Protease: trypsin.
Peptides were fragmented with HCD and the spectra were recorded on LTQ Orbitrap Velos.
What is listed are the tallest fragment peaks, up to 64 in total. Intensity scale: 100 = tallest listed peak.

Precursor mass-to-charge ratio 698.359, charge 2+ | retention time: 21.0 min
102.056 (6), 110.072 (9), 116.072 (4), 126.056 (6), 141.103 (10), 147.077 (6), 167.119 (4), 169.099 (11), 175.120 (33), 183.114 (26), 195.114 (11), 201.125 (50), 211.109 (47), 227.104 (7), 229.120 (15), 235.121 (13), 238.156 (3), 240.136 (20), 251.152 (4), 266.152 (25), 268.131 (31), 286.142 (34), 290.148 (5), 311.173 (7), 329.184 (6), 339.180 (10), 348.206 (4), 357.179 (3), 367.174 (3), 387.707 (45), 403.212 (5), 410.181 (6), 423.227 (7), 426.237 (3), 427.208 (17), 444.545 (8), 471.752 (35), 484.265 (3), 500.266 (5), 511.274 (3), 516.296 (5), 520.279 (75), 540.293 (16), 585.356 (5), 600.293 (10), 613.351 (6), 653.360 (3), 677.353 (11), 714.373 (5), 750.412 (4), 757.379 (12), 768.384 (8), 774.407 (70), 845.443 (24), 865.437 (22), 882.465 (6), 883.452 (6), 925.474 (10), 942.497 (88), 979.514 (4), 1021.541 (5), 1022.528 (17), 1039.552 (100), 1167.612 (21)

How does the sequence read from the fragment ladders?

Converting the precursor at m/z 698.359 (2+) to neutral mass gives 1394.703 Da.

y series, reading in from the C-terminus, initial value water plus a proton (19.018):
y1 175.120: +156.102 = R
y2 290.148: +115.028 = D
y3 427.208: +137.060 = H
y4 540.293: +113.085 = L/I
y5 677.353: +137.060 = H
y6 774.407: +97.054 = P
y7 845.443: +71.036 = A
y8 942.497: +97.054 = P
y9 1039.552: +97.055 = P
y ion 1167.612: +128.060 = perhaps Q, or A + G (order unknown)
Spacing between the final y ion and MH+: 228.10 = perhaps D + L/I, or E + V, or M + P, or N + N (order unknown)

Reading from the N-terminal end, the b series starts at a proton (1.007):
b2 229.120: +228.113 = perhaps D + L/I, or E + V, or M + P (order unknown)
b3 286.142: +57.022 = G
b4 357.179: +71.037 = A

Sequence with mass gaps: [228.113 Da]GAPPAPHLHDR. L stands for leucine or isoleucine, which have the same mass.

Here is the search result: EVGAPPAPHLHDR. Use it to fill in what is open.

The gap of 228.113 is EV, calculated 228.111.
Calculated mass 1394.705 Da; observed 1394.703 Da.

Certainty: 99%
Peaks accounted for: {"102.056": "a1", "110.072": "Imm-H", "141.103": "internal AP-CO", "167.119": "internal PP-CO", "169.099": "internal AP", "175.120": "y1", "195.114": "internal PP", "201.125": "a2", "211.109": "b2-H2O", "229.120": "b2", "235.121": "internal PH", "251.152": "internal HL", "266.152": "internal APP", "268.131": "b3-H2O", "286.142": "b3", "290.148": "y2", "329.184": "a4", "348.206": "internal PHL", "357.179": "b4", "387.707": "y6²⁺", "403.212": "internal PAPH", "410.181": "y3-NH3", "423.227": "y7²⁺", "427.208": "y3", "471.752": "y8²⁺", "500.266": "internal PPAPH", "511.274": "y9-H2O²⁺", "516.296": "internal PAPHL", "520.279": "y9²⁺", "540.293": "y4", "600.293": "internal PHLHD", "613.351": "internal PPAPHL", "653.360": "internal PAPHLH", "677.353": "y5", "757.379": "y6-NH3", "774.407": "y6", "845.443": "y7", "925.474": "y8-NH3", "942.497": "y8", "1021.541": "y9-H2O", "1022.528": "y9-NH3", "1039.552": "y9", "1167.612": "y11"}